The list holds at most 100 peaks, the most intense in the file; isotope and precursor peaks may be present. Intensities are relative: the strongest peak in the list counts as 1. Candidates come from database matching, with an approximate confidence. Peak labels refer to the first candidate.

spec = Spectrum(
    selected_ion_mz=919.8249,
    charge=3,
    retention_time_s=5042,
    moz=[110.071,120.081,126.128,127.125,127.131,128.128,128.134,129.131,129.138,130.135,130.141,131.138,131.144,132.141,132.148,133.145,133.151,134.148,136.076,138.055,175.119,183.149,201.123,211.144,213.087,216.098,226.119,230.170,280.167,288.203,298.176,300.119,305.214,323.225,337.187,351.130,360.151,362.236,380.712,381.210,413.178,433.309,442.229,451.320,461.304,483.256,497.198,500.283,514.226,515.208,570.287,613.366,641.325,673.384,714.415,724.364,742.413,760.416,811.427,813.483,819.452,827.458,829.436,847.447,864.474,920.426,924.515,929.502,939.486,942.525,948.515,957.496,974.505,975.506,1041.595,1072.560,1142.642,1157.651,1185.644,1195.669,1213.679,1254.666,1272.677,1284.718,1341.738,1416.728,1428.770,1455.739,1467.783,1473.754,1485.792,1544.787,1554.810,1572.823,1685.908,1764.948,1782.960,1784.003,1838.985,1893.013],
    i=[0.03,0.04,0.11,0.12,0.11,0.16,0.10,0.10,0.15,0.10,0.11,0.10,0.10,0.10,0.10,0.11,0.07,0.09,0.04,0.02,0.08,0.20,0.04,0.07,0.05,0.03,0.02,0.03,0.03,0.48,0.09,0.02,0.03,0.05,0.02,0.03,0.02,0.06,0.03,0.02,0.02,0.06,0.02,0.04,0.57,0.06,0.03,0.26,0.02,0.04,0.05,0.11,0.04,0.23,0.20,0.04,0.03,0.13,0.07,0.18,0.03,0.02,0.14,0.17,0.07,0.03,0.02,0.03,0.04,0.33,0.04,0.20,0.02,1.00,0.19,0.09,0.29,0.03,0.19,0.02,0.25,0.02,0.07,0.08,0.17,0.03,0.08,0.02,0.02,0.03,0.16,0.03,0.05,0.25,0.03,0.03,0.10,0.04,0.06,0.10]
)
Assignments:
  175.119 y1 +R
  288.203 y2 +L
  500.283 y4 +PD
  613.366 y5 +L
  714.415 y6 +T
  813.483 y7 +V
  942.525 y8 +E
  1041.595 y9 +V
  1142.642 y10 +T
  1213.679 y11 +A
  1284.718 y12 +A
  1341.738 y13 +G
  1428.770 y14 +S
  1485.792 y15 +G
  1572.823 y16 +S
  1685.908 y17 +I
  1782.960 y18 +P
  362.236 b1 +[+304.2071]-G
  461.304 b2 +V
  673.384 b4 +PD
  760.416 b5 +S
  847.447 b6 +S
  975.506 b7 +Q
  1072.560 b8 +P
  1185.644 b9 +I
  1272.677 b10 +S
  1416.728 b12 +GS
  1473.754 b13 +G
  1544.787 b14 +A
  483.256 y4-NH3
  924.515 y8-H2O
  1195.669 y11-H2O
  1467.783 y15-H2O
  1554.810 y16-H2O
  1764.948 y18-H2O
  1893.013 y19-H2O
  829.436 b6-H2O
  957.496 b7-H2O
  1254.666 b10-H2O
  1455.739 b13-H2O
  433.309 a2
  819.452 a6
  1157.651 a9
  183.149 int. PI-CO
  201.123 int. IS
  211.144 int. PI
  213.087 int. PD
  216.098 int. SQ
  226.119 int. QP
  280.167 int. PIS-H2O
  298.176 int. PIS
  300.119 int. PDS
  442.229 int. PISGS
  515.208 int. PDSSQ
  305.214 intact tag
  126.128 reporter ion
  127.125 reporter ion
  127.131 reporter ion
  128.128 reporter ion
  128.134 reporter ion
  129.131 reporter ion
  129.138 reporter ion
  130.135 reporter ion
  130.141 reporter ion
  131.138 reporter ion
  131.144 reporter ion
  132.141 reporter ion
  132.148 reporter ion
  133.145 reporter ion
  133.151 reporter ion
  134.148 reporter ion
Call: [+304.2071]-GVPDSSQPISGSGAATVEVTLPDLR
Certainty: 0.99
Modifications: a TMTpro tag on the N-terminus
Theoretical neutral mass: 2756.4517 Da
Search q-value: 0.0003
Source protein: Reticulon-3 (Rtn3, Q6RJR6)
Taxon: Rattus norvegicus

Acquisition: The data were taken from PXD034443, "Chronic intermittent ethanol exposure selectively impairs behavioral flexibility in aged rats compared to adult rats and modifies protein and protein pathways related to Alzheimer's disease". The sample was prepared from Rattus norvegicus. The peptides result from digestion with trypsin. Data were collected on Q Exactive HF.